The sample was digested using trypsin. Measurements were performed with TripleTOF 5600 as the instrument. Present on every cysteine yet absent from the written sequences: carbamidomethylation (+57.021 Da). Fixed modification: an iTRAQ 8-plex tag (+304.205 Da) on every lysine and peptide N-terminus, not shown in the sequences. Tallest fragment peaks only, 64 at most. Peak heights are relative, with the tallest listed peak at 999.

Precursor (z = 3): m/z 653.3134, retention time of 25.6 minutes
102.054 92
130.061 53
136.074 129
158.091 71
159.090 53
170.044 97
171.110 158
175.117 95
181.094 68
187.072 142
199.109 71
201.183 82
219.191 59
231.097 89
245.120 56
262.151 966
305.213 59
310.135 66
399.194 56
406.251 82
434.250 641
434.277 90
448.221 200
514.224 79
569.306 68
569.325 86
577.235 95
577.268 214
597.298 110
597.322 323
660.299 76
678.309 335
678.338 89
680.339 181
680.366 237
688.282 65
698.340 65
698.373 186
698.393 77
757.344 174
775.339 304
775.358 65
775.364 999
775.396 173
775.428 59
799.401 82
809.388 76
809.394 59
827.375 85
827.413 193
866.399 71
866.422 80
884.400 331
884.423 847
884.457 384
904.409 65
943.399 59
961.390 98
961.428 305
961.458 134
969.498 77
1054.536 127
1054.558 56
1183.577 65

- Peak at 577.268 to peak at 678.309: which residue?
  The observed gap, 101.041, agrees with the residue mass of threonine (T), 101.048.

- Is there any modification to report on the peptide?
  No modification to report.

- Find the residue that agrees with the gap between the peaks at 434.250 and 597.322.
  The gap is 163.072, which matches tyrosine (Y), residue mass 163.063.

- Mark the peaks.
  - imm E, 102.054
- imm Y, 136.074
- y1-17, 158.091
- y1, 175.117
- internal EG, 187.072
- internal PT, 199.109
- internal TE, 231.097
- y2-17, 245.120
- y2, 262.151
- intact tag, 305.213
- b1, 434.250
- y4, 448.221
- a2, 569.325
- y5, 577.268
- b2, 597.322
- y6-18, 660.299
- y6, 678.309
- b3-18, 680.366
- b3, 698.373
- y7-18, 757.344
- y7, 775.358
- b4-18, 809.394
- b4, 827.413
- b5-18, 866.422
- b5, 884.423
- y8, 904.409
- y9-18, 943.399
- y9, 961.428
- b7, 1054.536
- b8, 1183.577

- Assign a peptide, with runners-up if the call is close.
  EYTEGLGEPTEADSR
Reliability: 0.99